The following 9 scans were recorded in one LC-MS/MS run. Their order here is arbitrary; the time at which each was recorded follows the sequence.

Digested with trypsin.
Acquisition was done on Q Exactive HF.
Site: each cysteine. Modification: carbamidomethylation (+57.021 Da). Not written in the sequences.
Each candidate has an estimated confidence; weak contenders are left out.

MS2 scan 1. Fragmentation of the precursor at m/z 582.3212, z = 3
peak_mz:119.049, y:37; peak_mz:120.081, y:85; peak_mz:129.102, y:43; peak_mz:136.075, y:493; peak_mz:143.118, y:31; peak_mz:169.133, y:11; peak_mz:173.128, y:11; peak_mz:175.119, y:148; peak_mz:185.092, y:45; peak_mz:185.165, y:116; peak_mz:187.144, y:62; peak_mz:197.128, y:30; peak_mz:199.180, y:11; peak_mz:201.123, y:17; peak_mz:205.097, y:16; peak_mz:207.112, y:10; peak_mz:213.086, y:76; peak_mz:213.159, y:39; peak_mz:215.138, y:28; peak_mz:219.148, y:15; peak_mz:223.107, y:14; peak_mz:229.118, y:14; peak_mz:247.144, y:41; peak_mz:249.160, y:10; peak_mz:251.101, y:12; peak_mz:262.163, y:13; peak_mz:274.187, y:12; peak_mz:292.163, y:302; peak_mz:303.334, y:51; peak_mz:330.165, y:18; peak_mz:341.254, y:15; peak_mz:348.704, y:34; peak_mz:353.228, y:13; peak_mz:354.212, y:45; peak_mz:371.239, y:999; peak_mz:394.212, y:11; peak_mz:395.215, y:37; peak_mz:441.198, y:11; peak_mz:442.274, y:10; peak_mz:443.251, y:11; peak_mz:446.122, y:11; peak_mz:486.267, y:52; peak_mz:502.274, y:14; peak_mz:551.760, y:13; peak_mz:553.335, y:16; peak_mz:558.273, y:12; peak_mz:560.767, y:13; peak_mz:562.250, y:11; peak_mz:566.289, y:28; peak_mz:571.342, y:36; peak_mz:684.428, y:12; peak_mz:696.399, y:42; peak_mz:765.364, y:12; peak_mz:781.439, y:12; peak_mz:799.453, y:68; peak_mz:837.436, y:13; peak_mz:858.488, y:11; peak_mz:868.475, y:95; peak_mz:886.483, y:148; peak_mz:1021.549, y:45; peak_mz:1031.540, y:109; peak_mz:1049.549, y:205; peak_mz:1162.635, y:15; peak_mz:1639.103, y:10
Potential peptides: {"KLVETLDSYIPDPVR": 0.99}
Peak identities:
imm Y: 136.075
internal PV-CO: 169.133
y1: 175.119
internal PD-CO: 185.092
internal LV-CO: 185.165
internal TL-CO: 187.144
internal PV: 197.128
internal VE-CO: 201.123
internal PD: 213.086
internal LV: 213.159
internal TL: 215.138
internal SY-CO: 223.107
internal VE: 229.118
internal SY: 251.101
y2: 274.187
y5++: 292.163
internal VET: 330.165
b3: 341.254
y6++: 348.704
y3-H2O: 353.228
y3-NH3: 354.212
y3: 371.239
internal LVET: 443.251
y4: 486.267
b5-H2O: 553.335
y5-NH3: 566.289
b5: 571.342
b6: 684.428
y6: 696.399
b7-H2O: 781.439
b7: 799.453
a8: 858.488
b8-H2O: 868.475
b8: 886.483
a9: 1021.549
b9-H2O: 1031.540
b9: 1049.549
b10: 1162.635
Retention time: 96.4 min

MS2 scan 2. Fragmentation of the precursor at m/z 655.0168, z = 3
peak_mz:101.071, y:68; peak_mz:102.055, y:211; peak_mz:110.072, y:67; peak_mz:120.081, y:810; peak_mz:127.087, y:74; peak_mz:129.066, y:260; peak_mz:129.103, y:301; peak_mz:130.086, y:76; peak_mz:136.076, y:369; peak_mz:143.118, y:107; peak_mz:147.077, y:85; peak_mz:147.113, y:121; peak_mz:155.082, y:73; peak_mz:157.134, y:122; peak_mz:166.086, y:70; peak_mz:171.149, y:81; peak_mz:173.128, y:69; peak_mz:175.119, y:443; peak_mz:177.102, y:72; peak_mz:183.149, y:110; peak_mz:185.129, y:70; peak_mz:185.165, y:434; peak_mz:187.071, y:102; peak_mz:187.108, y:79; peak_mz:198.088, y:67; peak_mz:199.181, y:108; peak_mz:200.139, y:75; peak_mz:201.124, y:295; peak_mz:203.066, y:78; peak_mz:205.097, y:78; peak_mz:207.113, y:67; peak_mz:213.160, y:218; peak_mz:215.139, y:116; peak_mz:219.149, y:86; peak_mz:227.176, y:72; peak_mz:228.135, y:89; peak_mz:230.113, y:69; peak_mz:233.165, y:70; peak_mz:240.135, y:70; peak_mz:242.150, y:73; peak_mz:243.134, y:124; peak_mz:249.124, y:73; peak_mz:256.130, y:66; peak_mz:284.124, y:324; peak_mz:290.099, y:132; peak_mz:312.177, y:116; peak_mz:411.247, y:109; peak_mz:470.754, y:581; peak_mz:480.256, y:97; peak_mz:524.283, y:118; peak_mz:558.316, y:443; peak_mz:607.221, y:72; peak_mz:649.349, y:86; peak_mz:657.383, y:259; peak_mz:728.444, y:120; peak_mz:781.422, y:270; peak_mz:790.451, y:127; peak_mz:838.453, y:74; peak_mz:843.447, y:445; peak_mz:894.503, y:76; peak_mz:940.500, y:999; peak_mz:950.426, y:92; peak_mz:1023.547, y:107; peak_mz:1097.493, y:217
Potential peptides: {"VPANQITGLEPGEVFVHR": 0.99}
Peak identities:
imm Q: 101.071
imm E: 102.055
imm H: 110.072
imm F: 120.081
internal PG-CO: 127.087
internal PG: 155.082
y1: 175.119
internal GE: 187.071
internal IT: 215.139
internal QI: 242.150
internal LE: 243.134
internal EPG: 284.124
y2: 312.177
y3: 411.247
y8++: 470.754
internal PANQI: 524.283
y4: 558.316
prec-NH3+++: 649.349
y5: 657.383
b8: 781.422
y7: 843.447
b9: 894.503
y8: 940.500
b10: 1023.547
Retention time: 93.6 min

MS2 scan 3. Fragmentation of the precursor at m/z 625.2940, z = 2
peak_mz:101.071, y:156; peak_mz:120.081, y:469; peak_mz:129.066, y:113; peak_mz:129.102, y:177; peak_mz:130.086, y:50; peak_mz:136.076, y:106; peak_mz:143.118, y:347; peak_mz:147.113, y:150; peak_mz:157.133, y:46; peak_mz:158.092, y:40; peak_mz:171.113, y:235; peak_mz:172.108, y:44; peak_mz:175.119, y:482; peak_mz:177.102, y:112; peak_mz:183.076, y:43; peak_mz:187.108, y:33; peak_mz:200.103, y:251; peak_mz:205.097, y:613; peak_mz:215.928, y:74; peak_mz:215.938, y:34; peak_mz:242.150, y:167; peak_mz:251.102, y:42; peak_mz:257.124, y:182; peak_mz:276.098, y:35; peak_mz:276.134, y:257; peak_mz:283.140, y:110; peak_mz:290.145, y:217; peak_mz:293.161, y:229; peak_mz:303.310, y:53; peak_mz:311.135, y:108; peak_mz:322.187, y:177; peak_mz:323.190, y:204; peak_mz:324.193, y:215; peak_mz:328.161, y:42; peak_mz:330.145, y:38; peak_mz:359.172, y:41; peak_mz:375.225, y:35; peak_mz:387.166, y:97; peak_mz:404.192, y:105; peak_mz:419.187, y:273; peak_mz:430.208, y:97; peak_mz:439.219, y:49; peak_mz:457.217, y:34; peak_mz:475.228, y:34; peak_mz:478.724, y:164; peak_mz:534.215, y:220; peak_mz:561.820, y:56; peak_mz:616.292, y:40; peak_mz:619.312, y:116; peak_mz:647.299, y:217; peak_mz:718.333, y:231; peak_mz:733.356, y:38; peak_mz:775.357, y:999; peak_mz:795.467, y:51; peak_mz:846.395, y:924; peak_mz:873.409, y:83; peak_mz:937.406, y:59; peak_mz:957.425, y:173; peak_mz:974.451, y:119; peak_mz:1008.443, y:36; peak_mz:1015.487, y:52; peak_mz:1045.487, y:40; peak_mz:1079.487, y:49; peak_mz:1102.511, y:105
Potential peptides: {"FGAQAGAIDEDR": 0.99}
Peak identities:
imm Q: 101.071
imm F: 120.081
internal GA: 129.066
y1-NH3: 158.092
internal AQ-CO: 172.108
y1: 175.119
a2: 177.102
internal AQ: 200.103
b2: 205.097
internal GAI: 242.150
internal GAQ: 257.124
b3: 276.134
y2: 290.145
internal GAQA: 328.161
b4-NH3: 387.166
b4: 404.192
y3: 419.187
b5-H2O: 457.217
b5: 475.228
y9-H2O++: 478.724
y4: 534.215
prec-H2O++: 616.292
y5: 647.299
y6: 718.333
y7: 775.357
y8: 846.395
y9-NH3: 957.425
y9: 974.451
y10: 1045.487
y11: 1102.511
Retention time: 47.3 min

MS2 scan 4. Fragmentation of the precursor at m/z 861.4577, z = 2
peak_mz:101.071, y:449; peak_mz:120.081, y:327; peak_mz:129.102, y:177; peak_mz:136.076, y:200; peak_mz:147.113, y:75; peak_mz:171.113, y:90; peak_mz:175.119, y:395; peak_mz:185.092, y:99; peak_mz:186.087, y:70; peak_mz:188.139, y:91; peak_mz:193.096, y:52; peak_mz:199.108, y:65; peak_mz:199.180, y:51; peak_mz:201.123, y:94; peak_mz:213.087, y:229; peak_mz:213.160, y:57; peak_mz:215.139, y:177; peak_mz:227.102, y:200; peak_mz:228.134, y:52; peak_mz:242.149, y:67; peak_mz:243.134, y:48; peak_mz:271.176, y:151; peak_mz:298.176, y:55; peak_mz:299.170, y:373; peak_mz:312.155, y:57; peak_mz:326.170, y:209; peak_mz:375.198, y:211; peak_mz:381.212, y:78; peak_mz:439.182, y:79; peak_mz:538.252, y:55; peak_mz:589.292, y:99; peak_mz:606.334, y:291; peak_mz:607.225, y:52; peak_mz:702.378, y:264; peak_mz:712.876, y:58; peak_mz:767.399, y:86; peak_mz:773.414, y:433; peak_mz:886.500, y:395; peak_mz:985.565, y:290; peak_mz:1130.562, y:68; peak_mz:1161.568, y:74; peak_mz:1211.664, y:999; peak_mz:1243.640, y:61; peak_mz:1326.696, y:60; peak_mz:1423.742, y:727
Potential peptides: {"IGQPDPEVLAIVDAER": 0.99}
Peak identities:
imm Q: 101.071
b2: 171.113
y1: 175.119
internal PD-CO: 185.092
internal GQ: 186.087
internal PE-CO: 199.108
internal PD: 213.087
internal VL: 213.160
internal PE: 227.102
a3: 271.176
b3: 299.170
internal PEV: 326.170
y3: 375.198
internal PDPE: 439.182
internal PDPEV: 538.252
y5: 589.292
y11++: 606.334
y6: 702.378
y14-H2O++: 767.399
y7: 773.414
y8: 886.500
y9: 985.565
y11: 1211.664
y12: 1326.696
y13: 1423.742
Retention time: 102.3 min

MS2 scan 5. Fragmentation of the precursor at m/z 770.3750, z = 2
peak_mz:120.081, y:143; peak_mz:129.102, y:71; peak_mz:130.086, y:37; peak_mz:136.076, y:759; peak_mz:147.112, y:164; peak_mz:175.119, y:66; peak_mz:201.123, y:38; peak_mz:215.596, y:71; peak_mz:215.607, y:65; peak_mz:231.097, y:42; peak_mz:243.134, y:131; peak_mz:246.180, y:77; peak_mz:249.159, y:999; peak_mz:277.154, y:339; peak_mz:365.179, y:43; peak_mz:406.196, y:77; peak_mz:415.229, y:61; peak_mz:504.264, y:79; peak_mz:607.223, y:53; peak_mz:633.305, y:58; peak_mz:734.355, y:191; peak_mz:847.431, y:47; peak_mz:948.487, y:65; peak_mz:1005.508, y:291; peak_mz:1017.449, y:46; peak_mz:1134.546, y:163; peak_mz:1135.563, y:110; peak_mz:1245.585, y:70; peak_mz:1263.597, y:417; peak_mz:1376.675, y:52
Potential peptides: {"YLEEGTLTEEEVK": 0.99}
Peak identities:
y1-H2O: 129.102
y1-NH3: 130.086
imm Y: 136.076
y1: 147.112
internal TE: 231.097
internal LE: 243.134
y2: 246.180
a2: 249.159
b2: 277.154
b3: 406.196
y4: 504.264
y5: 633.305
y6: 734.355
y7: 847.431
y8: 948.487
y9: 1005.508
y10: 1134.546
y11-H2O: 1245.585
y11: 1263.597
y12: 1376.675
Retention time: 65.4 min

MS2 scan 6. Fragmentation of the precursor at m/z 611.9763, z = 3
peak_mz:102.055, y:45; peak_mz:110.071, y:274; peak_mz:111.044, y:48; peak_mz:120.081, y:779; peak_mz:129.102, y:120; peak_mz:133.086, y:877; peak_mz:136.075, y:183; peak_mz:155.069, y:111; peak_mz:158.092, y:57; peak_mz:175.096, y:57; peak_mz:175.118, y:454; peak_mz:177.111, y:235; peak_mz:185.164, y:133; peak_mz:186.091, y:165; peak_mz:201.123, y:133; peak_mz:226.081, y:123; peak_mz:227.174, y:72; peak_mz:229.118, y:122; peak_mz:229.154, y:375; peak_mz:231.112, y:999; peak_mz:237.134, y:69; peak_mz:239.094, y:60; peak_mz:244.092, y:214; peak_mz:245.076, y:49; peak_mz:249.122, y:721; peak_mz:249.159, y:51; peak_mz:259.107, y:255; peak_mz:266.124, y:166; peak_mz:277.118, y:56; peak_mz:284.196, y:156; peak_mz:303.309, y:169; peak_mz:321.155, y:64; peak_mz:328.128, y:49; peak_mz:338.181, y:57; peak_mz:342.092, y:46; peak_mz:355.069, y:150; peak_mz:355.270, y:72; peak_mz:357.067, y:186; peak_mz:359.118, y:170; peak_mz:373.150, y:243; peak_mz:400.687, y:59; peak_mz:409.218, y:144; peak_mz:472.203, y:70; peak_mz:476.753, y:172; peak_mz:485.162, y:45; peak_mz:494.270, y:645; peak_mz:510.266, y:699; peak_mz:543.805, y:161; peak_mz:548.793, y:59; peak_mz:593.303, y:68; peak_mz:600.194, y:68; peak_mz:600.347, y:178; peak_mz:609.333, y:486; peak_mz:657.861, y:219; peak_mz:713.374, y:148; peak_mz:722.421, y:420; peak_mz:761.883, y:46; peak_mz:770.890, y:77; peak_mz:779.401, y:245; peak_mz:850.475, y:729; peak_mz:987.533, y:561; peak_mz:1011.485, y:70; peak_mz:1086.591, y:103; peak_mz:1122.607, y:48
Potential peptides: {"EFNEDLVHQLVTAYR": 0.99}
Peak identities:
a1: 102.055
imm H: 110.071
imm F: 120.081
imm Y: 136.075
y1-NH3: 158.092
y1: 175.118
internal VT: 201.123
internal NE-H2O: 226.081
internal DL: 229.118
internal VH: 237.134
internal NE: 244.092
internal ED: 245.076
a2: 249.122
b2-H2O: 259.107
internal HQ: 266.124
b2: 277.118
y2-NH3: 321.155
y2: 338.181
internal NED: 359.118
b3-H2O: 373.150
y3: 409.218
internal NEDL: 472.203
y8++: 494.270
y4: 510.266
y9++: 543.805
y10++: 600.347
y5: 609.333
y11++: 657.861
y12-H2O++: 713.374
y6: 722.421
y13-NH3++: 770.890
y13++: 779.401
y7: 850.475
y8: 987.533
Retention time: 103.5 min

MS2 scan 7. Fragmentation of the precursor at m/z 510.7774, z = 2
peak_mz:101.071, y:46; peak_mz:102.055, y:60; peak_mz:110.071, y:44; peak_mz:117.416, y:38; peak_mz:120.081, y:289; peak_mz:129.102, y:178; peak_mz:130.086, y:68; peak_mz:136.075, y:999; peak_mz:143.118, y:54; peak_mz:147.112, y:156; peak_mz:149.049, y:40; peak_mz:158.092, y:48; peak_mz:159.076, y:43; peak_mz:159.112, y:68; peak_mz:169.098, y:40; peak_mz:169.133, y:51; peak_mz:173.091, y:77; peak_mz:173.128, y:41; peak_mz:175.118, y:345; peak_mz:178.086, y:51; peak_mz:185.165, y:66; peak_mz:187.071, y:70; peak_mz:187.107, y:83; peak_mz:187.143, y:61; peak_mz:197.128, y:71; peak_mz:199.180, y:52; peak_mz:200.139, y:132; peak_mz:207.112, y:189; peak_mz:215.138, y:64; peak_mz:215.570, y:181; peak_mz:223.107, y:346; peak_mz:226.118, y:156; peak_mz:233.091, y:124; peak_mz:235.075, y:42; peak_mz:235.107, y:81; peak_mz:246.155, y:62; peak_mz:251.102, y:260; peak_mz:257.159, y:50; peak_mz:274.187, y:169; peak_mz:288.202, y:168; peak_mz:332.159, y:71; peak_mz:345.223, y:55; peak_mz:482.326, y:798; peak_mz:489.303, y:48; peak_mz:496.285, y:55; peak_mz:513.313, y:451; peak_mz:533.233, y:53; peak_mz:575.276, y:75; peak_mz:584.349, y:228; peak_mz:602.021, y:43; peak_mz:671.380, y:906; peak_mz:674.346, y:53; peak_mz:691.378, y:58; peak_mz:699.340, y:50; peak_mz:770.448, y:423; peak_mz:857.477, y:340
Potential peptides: {"YSVSAPQIR": 0.99}
Peak identities:
imm Q: 101.071
imm Y: 136.075
y1-NH3: 158.092
internal SA: 159.076
internal SV-CO: 159.112
internal AP: 169.098
y1: 175.118
internal SV: 187.107
a2: 223.107
internal PQ: 226.118
b2-H2O: 233.091
b2: 251.102
y4++: 257.159
y2: 288.202
b3-H2O: 332.159
y4-NH3: 496.285
y4: 513.313
y5: 584.349
y6: 671.380
y7: 770.448
y8: 857.477
Retention time: 58.2 min

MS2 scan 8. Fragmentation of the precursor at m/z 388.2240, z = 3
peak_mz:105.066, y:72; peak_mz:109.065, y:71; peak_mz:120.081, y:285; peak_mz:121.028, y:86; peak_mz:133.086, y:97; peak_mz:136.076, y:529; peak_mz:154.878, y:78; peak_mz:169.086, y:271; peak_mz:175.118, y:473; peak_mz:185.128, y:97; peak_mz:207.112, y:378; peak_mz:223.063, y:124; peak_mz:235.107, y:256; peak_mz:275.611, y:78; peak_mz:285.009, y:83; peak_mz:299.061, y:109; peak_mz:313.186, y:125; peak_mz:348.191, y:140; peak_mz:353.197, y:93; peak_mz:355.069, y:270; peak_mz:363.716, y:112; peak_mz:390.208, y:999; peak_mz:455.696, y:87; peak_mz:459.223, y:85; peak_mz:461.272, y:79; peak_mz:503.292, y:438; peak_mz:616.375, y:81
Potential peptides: {"AYLAQLISQR": 0.99}
Peak identities:
imm Y: 136.076
y1: 175.118
internal LA: 185.128
a2: 207.112
b2: 235.107
internal LAQ: 313.186
b3: 348.191
y6-H2O++: 363.716
y3: 390.208
y4: 503.292
y5: 616.375
Retention time: 91.6 min

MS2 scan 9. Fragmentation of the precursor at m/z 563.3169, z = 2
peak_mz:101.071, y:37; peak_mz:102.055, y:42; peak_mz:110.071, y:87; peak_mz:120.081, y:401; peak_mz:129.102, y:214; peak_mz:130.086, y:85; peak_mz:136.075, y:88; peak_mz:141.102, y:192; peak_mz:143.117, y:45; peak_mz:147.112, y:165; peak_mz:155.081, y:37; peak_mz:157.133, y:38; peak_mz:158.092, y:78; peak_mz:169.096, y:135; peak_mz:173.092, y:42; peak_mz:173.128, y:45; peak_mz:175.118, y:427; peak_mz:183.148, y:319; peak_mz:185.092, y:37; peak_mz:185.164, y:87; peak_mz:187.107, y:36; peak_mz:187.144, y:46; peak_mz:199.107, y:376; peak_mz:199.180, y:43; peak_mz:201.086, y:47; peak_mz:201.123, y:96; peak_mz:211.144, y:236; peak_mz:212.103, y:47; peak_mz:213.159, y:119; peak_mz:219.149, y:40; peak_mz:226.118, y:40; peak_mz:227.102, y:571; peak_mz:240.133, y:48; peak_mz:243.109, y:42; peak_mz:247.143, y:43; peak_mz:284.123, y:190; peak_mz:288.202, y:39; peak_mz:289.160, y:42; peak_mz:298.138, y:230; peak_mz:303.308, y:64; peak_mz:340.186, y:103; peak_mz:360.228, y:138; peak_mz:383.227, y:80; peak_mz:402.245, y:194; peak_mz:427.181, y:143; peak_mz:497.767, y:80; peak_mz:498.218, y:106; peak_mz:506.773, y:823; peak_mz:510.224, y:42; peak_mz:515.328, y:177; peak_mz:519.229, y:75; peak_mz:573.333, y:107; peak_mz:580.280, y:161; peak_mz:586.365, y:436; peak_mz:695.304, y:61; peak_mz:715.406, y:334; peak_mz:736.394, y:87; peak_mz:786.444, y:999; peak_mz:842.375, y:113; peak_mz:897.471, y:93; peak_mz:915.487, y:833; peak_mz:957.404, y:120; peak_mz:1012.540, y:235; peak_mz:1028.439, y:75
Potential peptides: {"LPEAEAIINR": 0.99}
Peak identities:
imm E: 102.055
y1-NH3: 158.092
internal EA-CO: 173.092
y1: 175.118
a2: 183.148
internal PE-CO: 199.107
internal EA: 201.086
b2: 211.144
internal PE: 227.102
y2: 289.160
internal PEA: 298.138
b3: 340.186
y3: 402.245
internal PEAE: 427.181
y9-H2O++: 497.767
internal PEAEA: 498.218
y9++: 506.773
y4: 515.328
y5: 586.365
y6: 715.406
y7: 786.444
y8-H2O: 897.471
y8: 915.487
y9: 1012.540
Retention time: 71.5 min